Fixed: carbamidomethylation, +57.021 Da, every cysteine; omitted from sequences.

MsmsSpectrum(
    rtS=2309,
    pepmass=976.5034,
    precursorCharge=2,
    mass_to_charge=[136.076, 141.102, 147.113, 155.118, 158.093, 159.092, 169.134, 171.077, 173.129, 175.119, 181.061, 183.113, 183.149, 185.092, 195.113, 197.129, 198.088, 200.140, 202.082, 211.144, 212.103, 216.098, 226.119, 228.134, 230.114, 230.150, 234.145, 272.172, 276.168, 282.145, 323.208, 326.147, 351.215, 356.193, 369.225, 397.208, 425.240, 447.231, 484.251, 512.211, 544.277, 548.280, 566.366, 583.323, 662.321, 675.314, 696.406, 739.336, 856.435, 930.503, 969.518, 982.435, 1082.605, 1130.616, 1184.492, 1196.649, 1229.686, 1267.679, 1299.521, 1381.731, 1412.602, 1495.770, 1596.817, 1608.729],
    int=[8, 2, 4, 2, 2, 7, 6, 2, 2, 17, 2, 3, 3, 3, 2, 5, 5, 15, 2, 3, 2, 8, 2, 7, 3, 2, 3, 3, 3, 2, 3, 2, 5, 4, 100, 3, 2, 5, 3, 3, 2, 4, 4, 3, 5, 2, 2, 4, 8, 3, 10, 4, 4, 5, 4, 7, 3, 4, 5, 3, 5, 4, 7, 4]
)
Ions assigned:
y1 +R	175.119
y2 +P	272.172
y3 +P	369.225
y4 +D	484.251
y5 +V	583.323
y6 +I	696.406
y7 +C	856.435
y8 +I	969.518
y9 +I	1082.605
y10 +N	1196.649
y11 +A	1267.679
y12 +N	1381.731
y13 +N	1495.770
y14 +T	1596.817
b2 +NI	228.134
b3 +Q	356.193
y1-17	158.093
y3-18	351.215
b7-17	739.336
a2	200.140
int. PP	195.113
int. TN-18	198.088
int. QT-18	212.103
int. TN	216.098
int. QT	230.114
int. IVDP	425.240
Candidate peptides:
#1 NIQTNNANIICIVDPPR	confident, 99%
Modifications: only the fixed ones
Chemical formula: C82H138N26O27S
Calculated monoisotopic mass: 1950.9945 Da
Precursor error: -1.2 ppm
Backbone bonds with an ion: 15 of 16
Taxon: Plasmodium falciparum
Neutral mass: 1950.992 Da
Residues the ladder does not order: N1-I2

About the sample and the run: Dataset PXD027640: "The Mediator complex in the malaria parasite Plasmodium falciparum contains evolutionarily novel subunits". Taxonomy: Plasmodium falciparum 3D7. Experimental condition: strain: 3D7; genotype: PfMed31 HA-tagged; treatment: bait: PfMed31-HA. Protease used: trypsin. Data were collected on Q Exactive.